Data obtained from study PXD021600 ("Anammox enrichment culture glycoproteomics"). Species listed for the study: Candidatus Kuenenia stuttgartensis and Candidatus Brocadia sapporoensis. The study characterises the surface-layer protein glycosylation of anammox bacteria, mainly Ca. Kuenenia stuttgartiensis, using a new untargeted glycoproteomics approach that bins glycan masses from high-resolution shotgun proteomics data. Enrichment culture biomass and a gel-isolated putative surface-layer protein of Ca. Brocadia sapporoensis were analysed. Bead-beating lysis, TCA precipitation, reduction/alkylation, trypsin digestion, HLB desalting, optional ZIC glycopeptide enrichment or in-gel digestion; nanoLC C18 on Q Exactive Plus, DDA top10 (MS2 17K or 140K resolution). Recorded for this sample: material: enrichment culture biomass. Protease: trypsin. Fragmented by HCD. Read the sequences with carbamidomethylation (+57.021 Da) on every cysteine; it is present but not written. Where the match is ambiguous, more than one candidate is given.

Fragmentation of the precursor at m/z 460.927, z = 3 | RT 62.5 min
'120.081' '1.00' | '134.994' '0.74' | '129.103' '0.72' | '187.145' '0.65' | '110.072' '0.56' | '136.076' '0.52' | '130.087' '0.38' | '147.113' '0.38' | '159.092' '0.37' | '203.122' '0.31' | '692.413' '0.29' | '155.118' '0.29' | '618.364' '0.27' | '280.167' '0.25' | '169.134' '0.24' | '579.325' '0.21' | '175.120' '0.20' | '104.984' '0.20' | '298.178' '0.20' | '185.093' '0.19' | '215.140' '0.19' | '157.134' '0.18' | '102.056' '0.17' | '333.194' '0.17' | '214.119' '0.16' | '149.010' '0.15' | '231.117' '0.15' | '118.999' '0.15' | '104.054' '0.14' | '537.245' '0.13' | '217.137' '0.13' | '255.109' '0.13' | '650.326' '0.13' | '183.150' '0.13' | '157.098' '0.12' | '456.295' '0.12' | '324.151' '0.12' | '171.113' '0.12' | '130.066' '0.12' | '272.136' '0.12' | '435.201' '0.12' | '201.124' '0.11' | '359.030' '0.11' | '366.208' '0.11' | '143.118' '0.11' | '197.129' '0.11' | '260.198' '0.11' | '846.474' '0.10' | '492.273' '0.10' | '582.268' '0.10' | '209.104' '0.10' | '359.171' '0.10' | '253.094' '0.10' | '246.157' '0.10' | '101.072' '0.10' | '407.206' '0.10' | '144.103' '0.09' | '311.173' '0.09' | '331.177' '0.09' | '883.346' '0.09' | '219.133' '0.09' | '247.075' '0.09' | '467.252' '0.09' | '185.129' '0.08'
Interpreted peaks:
m/z 120.081: immonium F
m/z 129.103: y1-H2O
m/z 110.072: immonium H
m/z 130.087: y1-NH3
m/z 147.113: y1
m/z 618.364: y6
m/z 214.119: GGV internal
m/z 650.326: b7
m/z 171.113: b2
m/z 143.118: a2
m/z 260.198: y2
m/z 846.474: y8
m/z 492.273: y9^2+
m/z 359.171: PGGF internal
Plausible peptides:
1. IGGVAHDLPGGFLK | high, 99%
Modified residues: none
Molecular formula: C64H101N17O17
Matched intensity: 32%
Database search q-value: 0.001
Protein: NADH-quinone oxidoreductase subunit D (nuoD, Q1PWG8)
Position in protein: 162-175
Species: Kuenenia stuttgartiensis
Residues whose order the peaks leave open: I1-G2, G3-A5, P9-F12